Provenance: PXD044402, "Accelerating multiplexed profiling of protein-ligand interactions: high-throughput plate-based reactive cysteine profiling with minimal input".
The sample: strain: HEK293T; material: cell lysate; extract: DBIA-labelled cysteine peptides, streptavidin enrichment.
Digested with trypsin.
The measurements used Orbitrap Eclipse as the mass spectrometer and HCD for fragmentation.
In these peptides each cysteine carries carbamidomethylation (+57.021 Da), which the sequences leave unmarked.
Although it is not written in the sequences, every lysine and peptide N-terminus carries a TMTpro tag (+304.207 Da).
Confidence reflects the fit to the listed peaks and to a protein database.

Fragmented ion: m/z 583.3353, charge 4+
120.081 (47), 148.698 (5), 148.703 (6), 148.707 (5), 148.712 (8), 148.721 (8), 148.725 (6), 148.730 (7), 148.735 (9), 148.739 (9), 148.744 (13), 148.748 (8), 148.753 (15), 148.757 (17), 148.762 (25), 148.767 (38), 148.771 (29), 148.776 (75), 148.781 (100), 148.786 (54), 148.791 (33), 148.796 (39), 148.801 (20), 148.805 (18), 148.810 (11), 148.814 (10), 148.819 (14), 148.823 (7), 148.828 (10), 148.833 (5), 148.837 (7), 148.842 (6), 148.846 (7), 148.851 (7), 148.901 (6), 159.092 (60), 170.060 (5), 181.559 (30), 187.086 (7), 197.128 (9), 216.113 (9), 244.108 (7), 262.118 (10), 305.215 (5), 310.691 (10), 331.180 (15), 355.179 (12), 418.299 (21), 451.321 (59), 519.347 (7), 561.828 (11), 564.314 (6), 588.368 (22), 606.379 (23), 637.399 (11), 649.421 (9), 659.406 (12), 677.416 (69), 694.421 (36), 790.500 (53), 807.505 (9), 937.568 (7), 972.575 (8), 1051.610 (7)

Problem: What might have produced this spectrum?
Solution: LTSALFNAASGWLGWK (secure, 99%)

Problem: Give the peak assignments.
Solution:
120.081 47 immonium F
148.698 5 unassigned
148.703 6 unassigned
148.707 5 unassigned
148.712 8 unassigned
148.721 8 unassigned
148.725 6 unassigned
148.730 7 unassigned
148.735 9 unassigned
148.739 9 unassigned
148.744 13 unassigned
148.748 8 unassigned
148.753 15 unassigned
148.757 17 unassigned
148.762 25 unassigned
148.767 38 unassigned
148.771 29 unassigned
148.776 75 unassigned
148.781 100 unassigned
148.786 54 unassigned
148.791 33 unassigned
148.796 39 unassigned
148.801 20 unassigned
148.805 18 unassigned
148.810 11 unassigned
148.814 10 unassigned
148.819 14 unassigned
148.823 7 unassigned
148.828 10 unassigned
148.833 5 unassigned
148.837 7 unassigned
148.842 6 unassigned
148.846 7 unassigned
148.851 7 unassigned
148.901 6 unassigned
159.092 60 immonium W
170.060 5 unassigned
181.559 30 unassigned
187.086 7 unassigned
197.128 9 unassigned
216.113 9 unassigned
244.108 7 unassigned
262.118 10 unassigned
305.215 5 intact tag
310.691 10 y2-NH3++
331.180 15 unassigned
355.179 12 unassigned
418.299 21 b1
451.321 59 y1
519.347 7 b2
561.828 11 unassigned
564.314 6 unassigned
588.368 22 b3-H2O
606.379 23 b3
637.399 11 y2
649.421 9 a4
659.406 12 b4-H2O
677.416 69 b4
694.421 36 y3
790.500 53 b5
807.505 9 y4
937.568 7 b6
972.575 8 unassigned
1051.610 7 b7

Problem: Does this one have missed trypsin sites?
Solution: Zero.

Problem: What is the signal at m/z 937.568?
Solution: The ion at m/z 937.568 is b6, corresponding to the first 6 residues (LTSALF), charge 1+.

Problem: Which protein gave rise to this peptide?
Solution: Rab3 GTPase-activating protein non-catalytic subunit (RAB3GAP2, Q9H2M9), residues 338 to 353.

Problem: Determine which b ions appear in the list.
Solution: b1, b2, b3, b4, b5, b6 and b7.